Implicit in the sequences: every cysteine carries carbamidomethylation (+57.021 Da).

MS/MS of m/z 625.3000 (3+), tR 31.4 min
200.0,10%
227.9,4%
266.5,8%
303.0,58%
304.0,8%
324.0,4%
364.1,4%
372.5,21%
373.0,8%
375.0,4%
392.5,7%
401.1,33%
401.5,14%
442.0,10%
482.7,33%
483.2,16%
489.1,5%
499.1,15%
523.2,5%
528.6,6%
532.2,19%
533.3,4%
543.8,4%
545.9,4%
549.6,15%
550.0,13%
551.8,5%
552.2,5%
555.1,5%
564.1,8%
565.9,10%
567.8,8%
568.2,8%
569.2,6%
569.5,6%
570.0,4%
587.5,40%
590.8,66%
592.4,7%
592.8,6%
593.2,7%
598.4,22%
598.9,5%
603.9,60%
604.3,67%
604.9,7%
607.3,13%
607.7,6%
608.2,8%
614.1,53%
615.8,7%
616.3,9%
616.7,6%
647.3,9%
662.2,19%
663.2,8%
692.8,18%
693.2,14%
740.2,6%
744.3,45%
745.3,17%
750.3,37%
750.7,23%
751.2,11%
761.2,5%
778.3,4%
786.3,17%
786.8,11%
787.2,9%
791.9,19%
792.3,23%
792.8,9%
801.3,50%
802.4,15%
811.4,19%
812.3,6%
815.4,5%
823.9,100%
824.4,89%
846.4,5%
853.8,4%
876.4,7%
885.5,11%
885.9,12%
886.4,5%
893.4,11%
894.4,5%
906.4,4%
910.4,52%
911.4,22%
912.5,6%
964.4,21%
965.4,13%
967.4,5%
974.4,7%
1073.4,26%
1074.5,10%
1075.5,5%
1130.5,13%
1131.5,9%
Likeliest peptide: NLM(ox)DHIAVYGPDNDKR
Estimated confidence: high, 99%
Chemical formula: C79H124N24O27S
Error: -0.4 ppm
Matched intensity: 48%
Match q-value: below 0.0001
Precursor neutral mass: 1872.878 Da
Order not shown by the fragments: H5-I6, N13-D14, K15-R16
Peak assignments:
* 200.0 = a2
* 303.0 = y2
* 401.1 = y7^2+ or y3-NH3
* 482.7 = y8^2+
* 532.2 = y4
* 533.3 = y4 isotope
* 549.6 = y14^3+
* 565.9 = b10^2+
* 567.8 = y10^2+
* 587.5 = y15^3+
* 614.1 = b11^2+
* 647.3 = y5
* 692.8 = y12^2+
* 740.2 = b6
* 744.3 = y6
* 745.3 = y6 isotope
* 750.3 = y13^2+
* 786.3 = b14^2+
* 801.3 = y7
* 802.4 = y7 isotope
* 811.4 = b7
* 812.3 = b7 isotope
* 823.9 = y14^2+
* 910.4 = b8
* 911.4 = b8 isotope
* 964.4 = y8
* 965.4 = y8 isotope
* 1073.4 = b9
* 1074.5 = b9 isotope
* 1130.5 = b10
* 1131.5 = b10 isotope

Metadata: organism=Rhizobium cf. leguminosarum. Recorded for this sample: material: whole cell lysate; treatment: sulfoquinovose. Digest: trypsin. Fragmentation: CID; instrument: LTQ Orbitrap Elite. Fragments were measured at unit resolution, so match them within 0.5 m/z.